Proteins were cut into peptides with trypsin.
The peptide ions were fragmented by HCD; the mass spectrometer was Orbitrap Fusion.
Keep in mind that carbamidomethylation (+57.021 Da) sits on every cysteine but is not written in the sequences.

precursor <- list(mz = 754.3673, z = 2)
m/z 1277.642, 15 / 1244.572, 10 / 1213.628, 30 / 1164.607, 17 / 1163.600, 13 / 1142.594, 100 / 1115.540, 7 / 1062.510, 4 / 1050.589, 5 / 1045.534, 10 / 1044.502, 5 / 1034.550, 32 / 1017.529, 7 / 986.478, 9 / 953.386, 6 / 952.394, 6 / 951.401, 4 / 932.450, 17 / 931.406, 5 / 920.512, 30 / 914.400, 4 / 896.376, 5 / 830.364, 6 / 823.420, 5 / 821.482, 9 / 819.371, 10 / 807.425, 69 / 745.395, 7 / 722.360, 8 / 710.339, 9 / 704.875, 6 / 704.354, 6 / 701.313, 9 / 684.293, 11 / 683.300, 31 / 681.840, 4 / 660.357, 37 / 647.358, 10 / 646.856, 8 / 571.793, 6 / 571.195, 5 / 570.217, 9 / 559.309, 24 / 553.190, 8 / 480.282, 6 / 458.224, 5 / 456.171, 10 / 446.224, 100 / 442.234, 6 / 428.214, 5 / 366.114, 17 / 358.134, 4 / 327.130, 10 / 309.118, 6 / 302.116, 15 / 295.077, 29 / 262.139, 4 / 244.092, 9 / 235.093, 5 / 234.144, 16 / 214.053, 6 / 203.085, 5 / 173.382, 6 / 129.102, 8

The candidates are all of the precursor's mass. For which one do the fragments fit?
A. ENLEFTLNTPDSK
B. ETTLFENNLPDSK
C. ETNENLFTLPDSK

C.

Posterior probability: 0.99
Fragment annotation:
| m/z | ion |
|---|---|
| 129.102 | y_1-H2O |
| 234.144 | y_2 |
| 244.092 | NE internal |
| 327.130 | b_3-H2O |
| 358.134 | NEN internal |
| 428.214 | y_4-H2O |
| 446.224 | y_4 |
| 456.171 | b_4-H2O |
| 559.309 | y_5 |
| 570.217 | b_5-H2O |
| 571.195 | b_5-NH3 |
| 660.357 | y_6 |
| 683.300 | b_6-H2O |
| 684.293 | b_6-NH3 |
| 701.313 | b_6 |
| 807.425 | y_7 |
| 830.364 | b_7-H2O |
| 920.512 | y_8 |
| 931.406 | b_8-H2O |
| 1017.529 | y_9-NH3 |
| 1034.550 | y_9 |
| 1044.502 | b_9-H2O |
| 1062.510 | b_9 |
| 1163.600 | y_10 |
| 1164.607 | y_10 isotope |
| 1277.642 | y_11 |
Likely interfering peptide: M(+15.99)M(+15.99)APILDEIAEDK, charge 2, m/z 754.35; its peaks: y_2 262.139, b_2 295.077, b_3 366.114, y_7 819.371, y_10 1142.594, y_11 1213.628